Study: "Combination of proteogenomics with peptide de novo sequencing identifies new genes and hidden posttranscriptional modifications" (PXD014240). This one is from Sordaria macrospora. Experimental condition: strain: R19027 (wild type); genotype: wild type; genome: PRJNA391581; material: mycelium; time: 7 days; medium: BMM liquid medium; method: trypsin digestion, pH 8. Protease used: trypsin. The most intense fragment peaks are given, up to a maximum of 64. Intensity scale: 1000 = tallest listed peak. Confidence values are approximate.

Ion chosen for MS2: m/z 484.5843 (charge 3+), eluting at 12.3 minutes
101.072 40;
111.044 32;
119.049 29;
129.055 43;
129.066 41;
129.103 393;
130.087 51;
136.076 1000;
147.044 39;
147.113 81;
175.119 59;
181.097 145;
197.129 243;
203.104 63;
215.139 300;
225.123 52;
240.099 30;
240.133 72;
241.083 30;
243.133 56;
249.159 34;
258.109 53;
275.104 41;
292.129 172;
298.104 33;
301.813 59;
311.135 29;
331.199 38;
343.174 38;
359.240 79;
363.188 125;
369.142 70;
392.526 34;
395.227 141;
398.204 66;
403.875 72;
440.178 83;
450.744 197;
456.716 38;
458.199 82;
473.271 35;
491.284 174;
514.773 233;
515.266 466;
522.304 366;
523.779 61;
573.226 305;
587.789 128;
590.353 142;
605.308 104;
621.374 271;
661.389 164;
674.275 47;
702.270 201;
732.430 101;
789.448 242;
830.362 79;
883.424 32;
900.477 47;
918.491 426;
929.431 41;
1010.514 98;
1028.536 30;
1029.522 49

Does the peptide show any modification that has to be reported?
Modifications to report: none.

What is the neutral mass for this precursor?
1450.731 Da, i.e. (m/z − 1.00728) × 3.

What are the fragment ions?
y1+ (147.11) | y3+ (363.19) | y4+ (491.28) | y5+ (590.35) | y6+ (661.39) | y6++ (331.20) | y7+ (732.43) | y8+ (789.45) | y8++ (395.23) | y9+ (918.49) | y10++ (523.78) | y11++ (605.31) | y11+++ (403.88) | b2+ (243.13) | y1-H2O+ (129.10) | y1-NH3+ (130.09) | y4-H2O+ (473.27) | y9-H2O+ (900.48) | y9-H2O++ (450.74) | y10-H2O+ (1028.54) | y10-NH3+ (1029.52) | y10-H2O++ (514.77) | y10-NH3++ (515.27) | b2-H2O+ (225.12) | a2+ (215.14) | int GA (129.07) | int QE-H2O (240.10) | int QE (258.11) | int YQ (292.13) | imm Q (101.07) | imm Y (136.08)

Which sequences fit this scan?
ELYQEGAAVKSEK
Estimated probability: 0.99